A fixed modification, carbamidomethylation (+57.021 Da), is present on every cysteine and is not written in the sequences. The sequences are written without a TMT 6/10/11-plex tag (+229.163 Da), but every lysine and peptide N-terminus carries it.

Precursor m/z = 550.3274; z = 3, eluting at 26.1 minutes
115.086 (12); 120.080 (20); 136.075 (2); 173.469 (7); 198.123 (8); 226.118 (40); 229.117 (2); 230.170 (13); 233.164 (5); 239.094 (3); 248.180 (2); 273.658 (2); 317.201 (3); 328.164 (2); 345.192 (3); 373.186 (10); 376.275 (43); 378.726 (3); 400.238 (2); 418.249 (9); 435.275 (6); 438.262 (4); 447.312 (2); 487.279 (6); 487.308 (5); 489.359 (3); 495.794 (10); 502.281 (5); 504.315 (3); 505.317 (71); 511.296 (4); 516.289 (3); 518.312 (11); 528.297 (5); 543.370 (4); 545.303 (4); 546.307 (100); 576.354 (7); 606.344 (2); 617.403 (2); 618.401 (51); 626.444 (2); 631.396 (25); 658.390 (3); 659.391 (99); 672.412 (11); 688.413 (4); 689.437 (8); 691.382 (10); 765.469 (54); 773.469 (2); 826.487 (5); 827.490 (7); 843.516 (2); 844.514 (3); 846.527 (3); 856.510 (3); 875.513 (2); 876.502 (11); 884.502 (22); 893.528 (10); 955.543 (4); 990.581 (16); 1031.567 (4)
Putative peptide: STQIPQFLEK
Confidence in the match: almost certain
Theoretical neutral mass: 1647.9602 Da | Mass error: +0.1 ppm | Matched intensity: 81% | Protein: RNA helicase (CTHT_0002590, G0RZD6) | Organism: Chaetomium thermophilum | Order taken from the database: none
Peak identities: 376.275 (y1), 505.317 (y2), 618.401 (y3), 765.469 (y4), 893.528 (y5), 990.581 (y6), 495.794 (y6(2+)), 317.201 (b1), 418.249 (b2), 546.307 (b3), 659.391 (b4), 884.502 (b6), 1031.567 (b7), 487.308 (y2-H2O), 875.513 (y5-H2O), 876.502 (y5-NH3), 438.262 (y5-H2O(2+)), 487.279 (y6-NH3(2+)), 400.238 (b2-H2O), 528.297 (b3-H2O), 518.312 (a3), 631.396 (a4), 856.510 (a6), 198.123 (internal PQ-CO), 226.118 (internal PQ), 373.186 (internal PQF), 120.080 (imm(F)), 230.170 (cleaved tag)

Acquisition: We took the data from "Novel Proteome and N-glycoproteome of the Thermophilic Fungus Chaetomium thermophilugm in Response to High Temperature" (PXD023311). The sample derives from Thermochaetoides thermophila. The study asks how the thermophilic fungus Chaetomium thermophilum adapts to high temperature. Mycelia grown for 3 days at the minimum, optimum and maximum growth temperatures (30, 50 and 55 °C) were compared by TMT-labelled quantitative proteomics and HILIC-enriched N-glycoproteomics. Recorded for this sample: strain: CGMCC 3.17990; material: mycelium; medium: CCM medium; time: 3 days growth; temperature: 30, 50 and 55 °C mixed in one TMT set; fraction: 13. The digestion used trypsin. Fragmentation was carried out by HCD, with Q Exactive Plus as the instrument.